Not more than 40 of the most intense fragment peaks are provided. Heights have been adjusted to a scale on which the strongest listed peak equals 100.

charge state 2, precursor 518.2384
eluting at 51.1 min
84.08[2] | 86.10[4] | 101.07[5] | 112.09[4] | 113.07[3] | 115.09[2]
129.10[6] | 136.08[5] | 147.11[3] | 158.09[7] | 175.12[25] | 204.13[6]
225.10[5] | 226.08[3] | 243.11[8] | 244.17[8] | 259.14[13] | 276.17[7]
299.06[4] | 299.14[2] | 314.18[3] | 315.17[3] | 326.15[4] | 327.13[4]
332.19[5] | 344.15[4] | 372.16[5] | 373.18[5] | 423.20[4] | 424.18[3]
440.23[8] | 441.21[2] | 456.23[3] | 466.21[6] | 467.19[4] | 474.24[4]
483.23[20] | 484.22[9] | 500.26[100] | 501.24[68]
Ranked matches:
1. ELM[Oxidation]ADTDPK - 90%
PTMs: oxidation on M3
Elemental formula: C42H70N10O18S
Cleavages seen: 2 of 8
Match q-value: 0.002
Protein: AP-3 complex subunit beta (APL6, P46682)
Species: Saccharomyces cerevisiae
Stretches of unproven order: E1-D7
What each peak is: 244.17 -> y(2), 129.10 -> y(1)-18, 372.16 -> b(3)-18, 86.10 -> immonium L/I, 147.11 -> y(1), 84.08 -> immonium K-17

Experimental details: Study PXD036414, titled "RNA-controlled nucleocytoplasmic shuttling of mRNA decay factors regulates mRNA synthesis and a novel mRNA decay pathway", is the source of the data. The origin of the sample is Saccharomyces cerevisiae. Conditions of this sample: treatment: anti-FLAG pull-down (bait Xrn1-FLAG); extract: SDS-PAGE in-gel tryptic digest. Proteins were proteolysed with trypsin. Instrument: Q Exactive (fragmentation by HCD).